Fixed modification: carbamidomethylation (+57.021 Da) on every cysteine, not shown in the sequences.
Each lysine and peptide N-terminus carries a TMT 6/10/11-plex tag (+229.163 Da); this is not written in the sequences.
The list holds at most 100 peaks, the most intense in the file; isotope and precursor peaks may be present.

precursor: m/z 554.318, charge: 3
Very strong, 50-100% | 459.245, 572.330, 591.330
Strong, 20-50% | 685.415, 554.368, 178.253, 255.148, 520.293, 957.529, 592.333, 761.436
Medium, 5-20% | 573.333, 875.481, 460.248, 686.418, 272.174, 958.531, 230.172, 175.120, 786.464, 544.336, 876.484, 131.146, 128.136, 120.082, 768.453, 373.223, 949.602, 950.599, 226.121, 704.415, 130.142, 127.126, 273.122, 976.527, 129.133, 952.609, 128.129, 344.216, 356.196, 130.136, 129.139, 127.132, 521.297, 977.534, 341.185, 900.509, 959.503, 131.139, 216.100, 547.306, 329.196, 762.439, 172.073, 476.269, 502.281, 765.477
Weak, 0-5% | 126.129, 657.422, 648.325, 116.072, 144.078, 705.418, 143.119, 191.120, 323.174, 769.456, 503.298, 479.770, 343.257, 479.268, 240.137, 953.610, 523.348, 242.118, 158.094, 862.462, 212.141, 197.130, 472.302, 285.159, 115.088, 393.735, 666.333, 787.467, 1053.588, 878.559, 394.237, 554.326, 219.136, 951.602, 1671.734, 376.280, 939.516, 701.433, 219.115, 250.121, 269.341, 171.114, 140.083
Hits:
- NDIITNGLAFTPR	99%
Mods: only the fixed ones | Calculated monoisotopic mass: 1659.9147 Da | Share of listed intensity explained: 78% | Bonds covered: 12 of 12 | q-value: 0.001 | Source protein: Radical SAM domain protein (Dhaf_4175, B8FTU1) | Residues: 118-130 | Organism: Desulfitobacterium hafniense
Marked peaks: b2 459.245 | b3 572.330 | y5 591.330 | b4 685.415 | y2-NH3 255.148 | y4 520.293 | b7 957.529 | y5 13C 592.333 | y7 761.436 | b3 13C 573.333 | y8 875.481 | b2 13C 460.248 | b4 13C 686.418 | y2 272.174 | b7 13C 958.531 | cleaved tag 230.172 | y1 175.120 | b5 786.464 | a3 544.336 | y8 13C 876.484 | reporter ion 131.146 | reporter ion 128.136 | Imm-F 120.082 | b5-H2O 768.453 | y3 373.223 | y6 704.415 | reporter ion 130.142 | reporter ion 127.126 | internal-TNG 273.122 | y9 976.527 | reporter ion 129.133 | reporter ion 128.129 | b1 344.216 | y3-NH3 356.196 | reporter ion 130.136 | reporter ion 129.139 | reporter ion 127.132 | y4 13C 521.297 | y9 13C 977.534 | b6 900.509 | y9-NH3 959.503 | reporter ion 131.139 | internal-TN 216.100 | y7 13C 762.439 | internal-NG 172.073 | y4-H2O 502.281 | reporter ion 126.129 | a4 657.422 | internal-NG-CO 144.078 | y6 13C 705.418 | internal-GL-CO 143.119 | internal-AF-CO 191.120 | b5-H2O 13C 769.456 | y1-NH3 158.094 | internal-NGL 285.159 | b5 13C 787.467 | b8-NH3 1053.588 | b7-H2O 939.516 | internal-AF 219.115 | internal-GL 171.114

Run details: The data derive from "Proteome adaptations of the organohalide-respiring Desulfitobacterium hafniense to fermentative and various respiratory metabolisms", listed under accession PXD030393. Sample source (organism): Desulfitobacterium hafniense DCB-2. Recorded for this sample: strain: DCB-2; material: cells; extract: OFF-Gel peptide fraction; fraction: 08. The proteins were cleaved with trypsin. The instrument was Orbitrap Fusion Lumos, and the fragmentation method was HCD.